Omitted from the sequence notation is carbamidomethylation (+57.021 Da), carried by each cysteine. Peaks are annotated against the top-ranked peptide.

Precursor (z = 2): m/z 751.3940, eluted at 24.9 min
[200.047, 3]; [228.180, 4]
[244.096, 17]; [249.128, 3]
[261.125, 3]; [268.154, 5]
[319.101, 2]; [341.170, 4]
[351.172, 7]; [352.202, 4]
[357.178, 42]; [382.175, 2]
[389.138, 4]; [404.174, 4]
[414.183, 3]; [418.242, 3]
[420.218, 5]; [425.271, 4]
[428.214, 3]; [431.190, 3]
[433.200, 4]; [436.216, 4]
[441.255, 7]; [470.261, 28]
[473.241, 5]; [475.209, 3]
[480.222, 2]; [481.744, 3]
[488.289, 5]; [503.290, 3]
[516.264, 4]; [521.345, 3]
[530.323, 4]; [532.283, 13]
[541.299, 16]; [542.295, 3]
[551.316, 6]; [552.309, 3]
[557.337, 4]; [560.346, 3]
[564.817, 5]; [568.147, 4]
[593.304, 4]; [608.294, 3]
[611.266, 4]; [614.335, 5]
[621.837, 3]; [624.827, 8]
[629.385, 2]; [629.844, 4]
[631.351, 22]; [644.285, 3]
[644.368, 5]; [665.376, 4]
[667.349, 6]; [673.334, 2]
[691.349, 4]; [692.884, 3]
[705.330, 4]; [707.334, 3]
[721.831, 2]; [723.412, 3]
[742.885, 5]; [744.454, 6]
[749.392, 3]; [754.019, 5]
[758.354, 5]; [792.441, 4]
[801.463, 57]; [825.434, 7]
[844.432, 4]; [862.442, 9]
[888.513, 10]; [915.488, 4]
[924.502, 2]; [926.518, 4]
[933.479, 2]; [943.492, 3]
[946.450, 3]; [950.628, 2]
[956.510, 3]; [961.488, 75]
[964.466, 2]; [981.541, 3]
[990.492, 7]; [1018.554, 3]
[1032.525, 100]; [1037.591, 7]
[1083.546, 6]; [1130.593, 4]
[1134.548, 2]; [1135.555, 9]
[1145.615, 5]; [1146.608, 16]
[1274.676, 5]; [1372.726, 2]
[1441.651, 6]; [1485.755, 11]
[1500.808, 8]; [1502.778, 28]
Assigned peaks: 418.242 (y(4)), 532.283 (y(5)), 631.351 (y(6)), 801.463 (y(8)), 961.488 (y(9)), 1032.525 (y(10)), 1145.615 (y(11)), 629.844 (y(12) 2+), 665.376 (y(13) 2+), 244.096 (b(3)), 357.178 (b(4)), 470.261 (b(5)), 541.299 (b(6)), 758.354 (b(8)), 614.335 (y(6)-NH3), 943.492 (y(9)-H2O), 742.885 (precursor-NH3 2+)
Candidate: [Formyl]-SGALLACGIVNSGVR
Certainty: high, 90%
Next best: nothing close
PTMs: formylation on the N-terminus
Molecular formula: C62H108N20O21S
Precursor error: +1.1 ppm
From protein: 26S proteasome non-ATPase regulatory subunit 2 (Psmd2, Q8VDM4)
Position in protein: 442-456
Measured neutral mass: 1500.773 Da

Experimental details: Species of origin: Mus musculus. Sample conditions: extract: BONCAT-labelled protein enrichment (DBCO beads). Protease for the digest: trypsin. These spectra were measured on timsTOF Pro.